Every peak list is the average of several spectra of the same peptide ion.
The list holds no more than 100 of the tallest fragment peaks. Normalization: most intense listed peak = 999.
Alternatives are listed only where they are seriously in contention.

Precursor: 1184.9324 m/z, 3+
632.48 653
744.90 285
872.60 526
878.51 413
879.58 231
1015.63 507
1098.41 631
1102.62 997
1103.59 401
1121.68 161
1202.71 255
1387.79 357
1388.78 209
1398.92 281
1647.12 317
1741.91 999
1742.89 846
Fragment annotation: [(632.48, "y6"), (878.51, "y8"), (1015.63, "y9"), (1102.62, "y10"), (1387.79, "y13"), (744.90, "y14^2"), (1741.91, "y17"), (1098.41, "y31^3"), (1398.92, "y26^2 or b12"), (879.58, "y8 iso1"), (1103.59, "y10 iso1"), (1388.78, "y13 iso1"), (1742.89, "y17 iso1")]
Proposed sequence: M[Oxidation]NPLVSVLHLYDVVNTPGVTADVSHMDTSAVVR - good
Mods: oxidation on M1
Elemental formula: C154H250N42O50S2
Intensity explained: 84%
Order not shown by the fragments: M1-N2, P3-T16, P17-V19, A21-V23, M26-D27, T28-R33

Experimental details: The sample was sourced from Zea mays. Dissociation method: HCD. MS2 resolution: low (0.5 m/z tolerance).